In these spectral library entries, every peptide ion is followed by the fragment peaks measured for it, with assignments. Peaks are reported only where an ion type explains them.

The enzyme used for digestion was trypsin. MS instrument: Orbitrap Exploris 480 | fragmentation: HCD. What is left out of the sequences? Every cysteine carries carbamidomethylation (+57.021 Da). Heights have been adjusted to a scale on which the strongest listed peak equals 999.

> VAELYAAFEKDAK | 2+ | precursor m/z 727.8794
	102.05[82] <imm E>
	120.08[159] <imm F>
	129.10[540] <y(1)-18>
	130.09[93] <y(1)-17>
	136.08[127] <imm Y>
	143.12[283] <a(2)>
	147.11[206] <y(1)>
	171.11[657] <b(2)>
	200.14[79] <y(2)-18>
	201.09[117] <int(AE)>
	201.12[84] <y(2)-17>
	207.11[69] <int(YA-28)>
	215.14[89] <int(EL-28)>
	218.15[358] <y(2)>
	235.11[52] <int(YA)>
	243.13[93] <int(EL)>
	249.16[45] <int(LY-28)>
	277.15[59] <int(LY)>
	300.15[816] <b(3)>
	314.17[159] <int(AEL)>
	315.17[50] <y(3)-18>
	333.18[76] <y(3)>
	385.25[86] <a(4)>
	413.24[205] <b(4)>
	461.27[123] <y(4)>
	477.23[90] <int(AELY)>
	521.76[87] <y(9)^2+>
	576.30[69] <b(5)>
	578.30[129] <y(10)^2+>
	590.32[110] <y(5)>
	633.82[90] <y(11)-18^2+>
	642.83[269] <y(11)^2+>
	678.34[232] <y(12)^2+>
	737.38[264] <y(6)>
	808.42[492] <y(7)>
	861.44[146] <y(8)-18>
	879.46[845] <y(8)>
	1042.52[999] <y(9)>
	1155.60[307] <y(10)>
	1237.61[250] <b(11)>
	1284.65[197] <y(11)>
	1308.65[65] <b(12)>
	1355.68[77] <y(12)>
Posterior probability: 99%